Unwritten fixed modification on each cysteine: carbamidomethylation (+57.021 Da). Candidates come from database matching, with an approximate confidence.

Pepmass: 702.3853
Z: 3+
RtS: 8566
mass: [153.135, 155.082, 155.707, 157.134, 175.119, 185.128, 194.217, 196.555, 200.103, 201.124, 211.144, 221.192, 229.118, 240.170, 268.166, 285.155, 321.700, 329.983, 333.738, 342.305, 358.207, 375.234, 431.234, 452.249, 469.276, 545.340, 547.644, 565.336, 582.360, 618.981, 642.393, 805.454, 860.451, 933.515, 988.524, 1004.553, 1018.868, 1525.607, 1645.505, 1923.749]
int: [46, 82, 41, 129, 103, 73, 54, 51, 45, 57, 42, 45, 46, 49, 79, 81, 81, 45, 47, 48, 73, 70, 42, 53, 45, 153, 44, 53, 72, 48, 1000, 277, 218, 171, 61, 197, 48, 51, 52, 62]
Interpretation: ALLNGLYDLQAQYPGILSR
Estimated probability: 0.99
Modified residues: none
Monoisotopic mass: 2104.1317 Da
Precursor error: +1.1 ppm
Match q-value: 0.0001
Protein match: 4-aminobutyrate aminotransferase, mitochondrial (ABAT, A0A671UYV3)
Location: 414-432
Taxon: Sparus aurata
Precursor neutral mass: 2104.134 Da
Peak labels: 175.119 is y1 | 375.234 is y3 | 545.340 is y5 | 642.393 is y6 | 321.700 is y6++ | 805.454 is y7 | 933.515 is y8 | 1004.553 is y9 | 185.128 is b2 | 469.276 is b5 | 582.360 is b6 | 860.451 is b8 | 358.207 is y3-NH3 | 452.249 is b5-NH3 | 565.336 is b6-NH3 | 157.134 is a2 | 155.082 is internal PG | 200.103 is internal QA | 201.124 is internal LS | 229.118 is internal DL | 268.166 is internal PGI | 285.155 is internal LNG

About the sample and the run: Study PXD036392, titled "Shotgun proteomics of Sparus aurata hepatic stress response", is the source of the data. Sample from Sparus aurata. Experimental condition: material: liver; trial: overcrowding; time: 54 days. Cleaved with trypsin. MS instrument: Q Exactive.